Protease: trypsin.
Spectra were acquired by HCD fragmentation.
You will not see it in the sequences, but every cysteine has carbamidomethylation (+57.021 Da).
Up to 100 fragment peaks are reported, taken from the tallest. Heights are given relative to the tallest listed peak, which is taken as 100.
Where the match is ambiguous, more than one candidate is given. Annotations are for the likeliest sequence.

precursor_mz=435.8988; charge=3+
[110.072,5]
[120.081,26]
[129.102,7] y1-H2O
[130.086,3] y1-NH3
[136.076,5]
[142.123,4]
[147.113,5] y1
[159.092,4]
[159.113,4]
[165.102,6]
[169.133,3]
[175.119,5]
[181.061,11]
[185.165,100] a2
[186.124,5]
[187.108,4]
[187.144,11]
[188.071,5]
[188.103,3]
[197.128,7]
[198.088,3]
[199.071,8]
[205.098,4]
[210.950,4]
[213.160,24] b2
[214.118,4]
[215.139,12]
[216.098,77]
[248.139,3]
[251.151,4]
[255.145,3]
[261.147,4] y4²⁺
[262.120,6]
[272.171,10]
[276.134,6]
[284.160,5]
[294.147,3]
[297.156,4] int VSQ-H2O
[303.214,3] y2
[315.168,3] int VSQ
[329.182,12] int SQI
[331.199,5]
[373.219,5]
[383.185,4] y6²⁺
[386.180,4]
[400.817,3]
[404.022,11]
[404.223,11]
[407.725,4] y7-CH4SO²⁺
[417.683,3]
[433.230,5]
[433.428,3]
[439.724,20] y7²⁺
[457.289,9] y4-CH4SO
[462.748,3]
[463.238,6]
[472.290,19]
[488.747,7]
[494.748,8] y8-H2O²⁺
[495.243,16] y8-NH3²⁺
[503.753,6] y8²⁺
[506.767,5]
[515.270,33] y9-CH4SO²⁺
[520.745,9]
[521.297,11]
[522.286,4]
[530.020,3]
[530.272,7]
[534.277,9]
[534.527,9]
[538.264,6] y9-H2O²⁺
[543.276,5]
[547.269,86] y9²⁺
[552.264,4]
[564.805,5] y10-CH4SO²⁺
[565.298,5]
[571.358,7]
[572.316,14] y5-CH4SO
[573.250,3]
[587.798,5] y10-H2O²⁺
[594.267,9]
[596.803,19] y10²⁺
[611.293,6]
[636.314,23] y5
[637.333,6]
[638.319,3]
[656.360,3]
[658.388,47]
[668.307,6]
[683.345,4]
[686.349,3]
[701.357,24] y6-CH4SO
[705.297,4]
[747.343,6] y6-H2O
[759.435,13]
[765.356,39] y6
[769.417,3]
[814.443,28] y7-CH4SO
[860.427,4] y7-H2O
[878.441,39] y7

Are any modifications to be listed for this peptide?
Yes. To report: oxidation on M9.

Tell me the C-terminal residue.
Lysine, symbol K.

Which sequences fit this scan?
LVSQIEDAM(+15.99)RK 0.99